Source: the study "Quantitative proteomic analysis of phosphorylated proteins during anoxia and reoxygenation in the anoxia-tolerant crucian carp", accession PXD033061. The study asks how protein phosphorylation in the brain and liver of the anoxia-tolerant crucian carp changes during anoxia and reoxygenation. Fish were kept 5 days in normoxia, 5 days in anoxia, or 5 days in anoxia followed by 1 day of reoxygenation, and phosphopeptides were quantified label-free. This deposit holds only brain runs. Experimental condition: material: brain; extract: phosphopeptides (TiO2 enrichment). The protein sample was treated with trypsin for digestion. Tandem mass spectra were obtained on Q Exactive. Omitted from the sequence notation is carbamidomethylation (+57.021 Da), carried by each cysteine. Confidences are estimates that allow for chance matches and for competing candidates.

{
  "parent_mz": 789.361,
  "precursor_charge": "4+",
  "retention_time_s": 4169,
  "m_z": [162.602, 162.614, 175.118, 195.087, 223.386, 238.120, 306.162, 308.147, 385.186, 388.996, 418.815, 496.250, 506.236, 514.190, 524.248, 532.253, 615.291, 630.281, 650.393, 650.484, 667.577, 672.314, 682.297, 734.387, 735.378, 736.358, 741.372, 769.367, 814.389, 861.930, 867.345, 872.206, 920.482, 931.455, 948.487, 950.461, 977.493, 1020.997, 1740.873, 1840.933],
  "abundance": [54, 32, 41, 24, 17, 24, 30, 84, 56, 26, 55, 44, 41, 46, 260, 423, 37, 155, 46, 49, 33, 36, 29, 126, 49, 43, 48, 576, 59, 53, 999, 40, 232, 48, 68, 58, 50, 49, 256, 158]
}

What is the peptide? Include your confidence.
HGDTLPLSQPQSAHGTLVGGSSCPGT(ph)PEMR
How sure: 99%
Other candidates: none found

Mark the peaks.
y7 867.345, y7-H3PO4 769.367, y4 532.253, b5 524.248, b17 1740.873, b18^2+ 920.482, b7 734.387, y5-H3PO4^2+ 308.147, b16^2+ 814.389, y7-H3PO4^2+ 385.186, b17-H2O^2+ 861.930, b20^2+ 977.493, b21^2+ 1020.997, b9-H2O 931.455, y8^2+ 514.190, a5 496.250, y1 175.118, b5-H2O 506.236, y5-H3PO4 615.291, y6-H3PO4 672.314, y2 306.162, b2 195.087

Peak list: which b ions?
b2, b5, b7, b16, b17, b18, b20 and b21.

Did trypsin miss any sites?
No missed sites.

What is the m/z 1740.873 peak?
m/z 1740.873 is labelled b17, which refers to the first 17 residues (HGDTLPLSQPQSAHGTL), charge 1+.

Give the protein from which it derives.
Protein TANC2-like isoform X1 (LOC113046694, A0A6P6JUH8, Carassius auratus), residues 482 to 511.